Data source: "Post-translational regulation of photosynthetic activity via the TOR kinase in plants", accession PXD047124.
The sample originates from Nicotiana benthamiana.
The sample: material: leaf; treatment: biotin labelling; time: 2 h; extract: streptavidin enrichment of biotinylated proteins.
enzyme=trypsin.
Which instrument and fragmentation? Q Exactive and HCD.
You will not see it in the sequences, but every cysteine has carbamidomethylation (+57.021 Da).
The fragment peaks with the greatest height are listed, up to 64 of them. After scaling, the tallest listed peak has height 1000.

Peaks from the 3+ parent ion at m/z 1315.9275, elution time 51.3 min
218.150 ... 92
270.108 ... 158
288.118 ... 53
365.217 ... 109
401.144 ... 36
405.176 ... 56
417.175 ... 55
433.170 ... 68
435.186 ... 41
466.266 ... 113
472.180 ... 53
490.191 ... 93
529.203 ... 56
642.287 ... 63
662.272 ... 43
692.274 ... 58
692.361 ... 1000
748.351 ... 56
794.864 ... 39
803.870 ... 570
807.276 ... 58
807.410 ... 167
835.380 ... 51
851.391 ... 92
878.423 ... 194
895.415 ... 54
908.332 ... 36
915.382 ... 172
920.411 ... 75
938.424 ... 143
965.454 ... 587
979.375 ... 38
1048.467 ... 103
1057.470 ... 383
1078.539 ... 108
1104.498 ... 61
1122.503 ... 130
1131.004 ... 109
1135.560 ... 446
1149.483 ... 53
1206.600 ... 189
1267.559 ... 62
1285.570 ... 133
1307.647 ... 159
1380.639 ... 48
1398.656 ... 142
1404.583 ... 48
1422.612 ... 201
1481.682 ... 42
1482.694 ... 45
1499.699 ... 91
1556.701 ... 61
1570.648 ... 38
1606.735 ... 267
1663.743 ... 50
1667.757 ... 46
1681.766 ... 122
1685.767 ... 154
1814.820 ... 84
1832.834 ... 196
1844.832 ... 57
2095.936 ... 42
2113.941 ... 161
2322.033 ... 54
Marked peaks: 218.15 y(2); 270.11 PGD internal; 288.12 TGE internal; 365.22 y(3); 417.18 FPGD internal; 433.17 PGDY internal; 435.19 SPSY internal; 466.27 y(4); 490.19 W(ox)DTA internal; 692.36 y(6); 803.87 y(15)-H2O²⁺; 851.39 b(8); 878.42 y(8); 920.41 b(9)-H2O; 938.42 b(9); 965.45 y(9); 1048.47 y(20)-H2O²⁺; 1057.47 y(20)²⁺; 1078.54 y(10); 1104.50 b(11)-H2O; 1122.50 b(11); 1131.00 y(21)²⁺; 1135.56 y(11); 1206.60 y(12); 1267.56 b(12)-H2O; 1285.57 b(12); 1307.65 y(13); 1380.64 b(13)-H2O; 1398.66 b(13); 1481.68 b(14)-H2O; 1482.69 b(14)-H2O M+1; 1499.70 b(14); 1606.74 y(15)-H2O; 1663.74 y(16)-H2O; 1667.76 b(16)-H2O; 1681.77 y(16); 1685.77 b(16); 1814.82 b(17)-H2O; 1832.83 b(17); 1844.83 y(17); 2095.94 y(20)-H2O; 2113.94 y(20); 2322.03 b(22)
Proposed sequence: YLGPFSGESPSYLTGEFPGDYGW(ox)DTAGLSADPETFAK [70%]; else something else [30%]